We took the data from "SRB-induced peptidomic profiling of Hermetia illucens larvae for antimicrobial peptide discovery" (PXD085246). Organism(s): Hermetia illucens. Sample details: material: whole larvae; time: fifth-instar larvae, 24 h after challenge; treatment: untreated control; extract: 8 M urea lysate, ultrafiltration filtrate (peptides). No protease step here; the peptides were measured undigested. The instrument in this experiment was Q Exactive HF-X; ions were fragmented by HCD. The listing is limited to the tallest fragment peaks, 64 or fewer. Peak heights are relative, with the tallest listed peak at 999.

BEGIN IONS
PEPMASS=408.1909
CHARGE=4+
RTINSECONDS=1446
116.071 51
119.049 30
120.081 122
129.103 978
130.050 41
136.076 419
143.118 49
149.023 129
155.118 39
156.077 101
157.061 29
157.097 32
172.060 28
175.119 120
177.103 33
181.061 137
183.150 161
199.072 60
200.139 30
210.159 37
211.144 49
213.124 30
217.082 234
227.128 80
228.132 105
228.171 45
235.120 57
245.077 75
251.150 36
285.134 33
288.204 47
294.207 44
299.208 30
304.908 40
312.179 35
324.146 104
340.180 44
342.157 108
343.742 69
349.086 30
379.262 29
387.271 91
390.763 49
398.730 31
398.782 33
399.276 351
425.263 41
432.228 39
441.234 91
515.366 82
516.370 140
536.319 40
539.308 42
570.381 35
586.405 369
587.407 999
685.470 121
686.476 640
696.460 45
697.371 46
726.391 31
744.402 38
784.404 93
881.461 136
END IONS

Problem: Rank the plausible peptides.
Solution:
1. DEYGFHPSGTNIRH, 0.99

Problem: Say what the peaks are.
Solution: immonium Y (136.076), a2 (217.082), y8 (881.461), immonium F (120.081), GFH internal (342.157), y1 (156.077), y7 (784.404), y8++ (441.234), b2 (245.077), y6 (697.371), y9+++ (340.180), y4 (539.308), y3 (425.263), y8-H2O++ (432.228), y2 (312.179)

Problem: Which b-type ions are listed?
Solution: b2.

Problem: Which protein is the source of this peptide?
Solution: Pupal cuticle protein Edg-78E (HERILL_LOCUS13171, A0A7R8V1E0), residues 87 to 100.

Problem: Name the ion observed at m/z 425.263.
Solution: The identity of the m/z 425.263 peak is y3: the last 3 residues (IRH), charge 1+.